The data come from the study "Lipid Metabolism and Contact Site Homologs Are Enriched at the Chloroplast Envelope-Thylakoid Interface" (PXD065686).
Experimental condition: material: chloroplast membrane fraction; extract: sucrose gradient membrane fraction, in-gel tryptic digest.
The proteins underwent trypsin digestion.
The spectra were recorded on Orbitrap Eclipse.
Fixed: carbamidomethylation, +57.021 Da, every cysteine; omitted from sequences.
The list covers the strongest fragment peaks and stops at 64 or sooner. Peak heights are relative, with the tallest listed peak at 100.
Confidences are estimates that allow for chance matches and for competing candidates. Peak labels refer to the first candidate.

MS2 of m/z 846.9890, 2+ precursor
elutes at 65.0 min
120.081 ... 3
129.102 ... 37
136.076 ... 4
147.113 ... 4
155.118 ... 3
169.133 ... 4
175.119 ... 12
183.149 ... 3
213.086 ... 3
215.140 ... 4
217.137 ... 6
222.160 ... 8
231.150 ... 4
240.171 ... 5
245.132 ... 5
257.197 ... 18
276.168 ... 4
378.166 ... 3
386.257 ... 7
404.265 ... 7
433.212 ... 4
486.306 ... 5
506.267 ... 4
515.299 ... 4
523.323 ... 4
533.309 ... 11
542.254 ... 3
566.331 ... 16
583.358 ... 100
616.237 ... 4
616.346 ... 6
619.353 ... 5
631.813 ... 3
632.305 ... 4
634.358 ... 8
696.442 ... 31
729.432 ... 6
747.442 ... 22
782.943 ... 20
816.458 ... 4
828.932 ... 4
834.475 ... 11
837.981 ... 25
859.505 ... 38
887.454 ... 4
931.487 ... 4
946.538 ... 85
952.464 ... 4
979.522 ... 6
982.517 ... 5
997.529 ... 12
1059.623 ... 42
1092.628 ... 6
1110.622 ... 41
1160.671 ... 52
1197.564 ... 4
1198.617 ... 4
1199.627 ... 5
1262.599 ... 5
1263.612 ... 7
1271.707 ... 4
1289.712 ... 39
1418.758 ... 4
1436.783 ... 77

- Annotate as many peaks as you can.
  m/z 175.119: y1+ +R
m/z 276.168: y2+ +T
m/z 486.306: y4+ +PL
m/z 583.358: y5+ +P
m/z 696.442: y6+ +L
m/z 859.505: y7+ +Y
m/z 946.538: y8+ +S
m/z 1059.623: y9+ +L
m/z 1160.671: y10+ +T
m/z 1289.712: y11+ +E
m/z 1436.783: y12+ +F
m/z 782.943: y13++ +K
m/z 257.197: b2+ +KK
m/z 404.265: b3+ +F
m/z 533.309: b4+ +E
m/z 634.358: b5+ +T
m/z 747.442: b6+ +L
m/z 834.475: b7+ +S
m/z 997.529: b8+ +Y
m/z 1110.622: b9+ +L
m/z 566.331: y5-NH3+
m/z 1271.707: y11-H2O+
m/z 240.171: b2-NH3+
m/z 386.257: b3-H2O+
m/z 515.299: b4-H2O+
m/z 616.346: b5-H2O+
m/z 729.432: b6-H2O+
m/z 816.458: b7-H2O+
m/z 979.522: b8-H2O+
m/z 837.981: prec-H2O++
m/z 215.140: int. TL
m/z 378.166: int. FET
m/z 120.081: immonium F
m/z 136.076: immonium Y

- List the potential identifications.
  KKFETLSYLPPLTR [confident, 99%]

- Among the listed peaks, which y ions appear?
  y1, y2, y4, y5, y6, y7, y8, y9, y10, y11, y12 and y13.

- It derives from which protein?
  Ribulose bisphosphate carboxylase small subunit, chloroplastic 1 (RBCS1, P00868, Pisum sativum), residues 23 to 36 (other genes whose proteins hold it: 6).

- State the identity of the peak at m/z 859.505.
  Peak at m/z 859.505, assigned y7+: the last 7 residues (YLPPLTR), charge 1+.